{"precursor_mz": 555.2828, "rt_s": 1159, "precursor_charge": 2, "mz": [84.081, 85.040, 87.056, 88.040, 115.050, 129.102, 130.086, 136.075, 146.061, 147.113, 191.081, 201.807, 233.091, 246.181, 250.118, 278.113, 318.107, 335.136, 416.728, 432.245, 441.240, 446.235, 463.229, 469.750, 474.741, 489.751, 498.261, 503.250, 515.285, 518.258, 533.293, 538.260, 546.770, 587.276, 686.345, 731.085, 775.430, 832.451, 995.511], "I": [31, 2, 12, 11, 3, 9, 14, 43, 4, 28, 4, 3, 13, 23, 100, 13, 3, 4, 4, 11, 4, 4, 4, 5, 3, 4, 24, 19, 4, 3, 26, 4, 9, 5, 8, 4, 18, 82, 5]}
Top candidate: NYGK[+114.0429]TGEVK, 0.99
Precursor mass error: -0.2 ppm | Intensity explained: 82% | Backbone bonds with an ion: 7 of 8
Ions assigned:
84.081,immonium K-NH3
87.056,a1
129.102,y1-H2O
130.086,y1-NH3
136.075,immonium Y
147.113,y1
246.181,y2
250.118,a2
278.113,b2
318.107,b3-NH3
335.136,b3
416.728,y7²⁺
432.245,y4
463.229,int YGK[+114.0429]
489.751,y8-NH3²⁺
498.261,y8²⁺
515.285,y5-H2O
533.293,y5
546.770,precursor-NH3²⁺
775.430,y6
832.451,y7
995.511,y8

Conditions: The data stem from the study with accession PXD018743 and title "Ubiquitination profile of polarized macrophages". organism=Mus musculus. The study profiles protein ubiquitination in mouse macrophages polarized by different stimuli. Macrophages treated with PBS (control), LPS (pro-inflammatory) or IL-4 (alternative stimulation) were subjected to ubiquitin-remnant (K-ε-GG) peptide enrichment and label-free LC-MS/MS, one run per condition. Recorded for this sample: material: macrophages; treatment: lipopolysaccharide; extract: K-ε-GG ubiquitin remnant peptide enrichment. The digestion used trypsin. Spectra were recorded on Q Exactive using HCD fragmentation.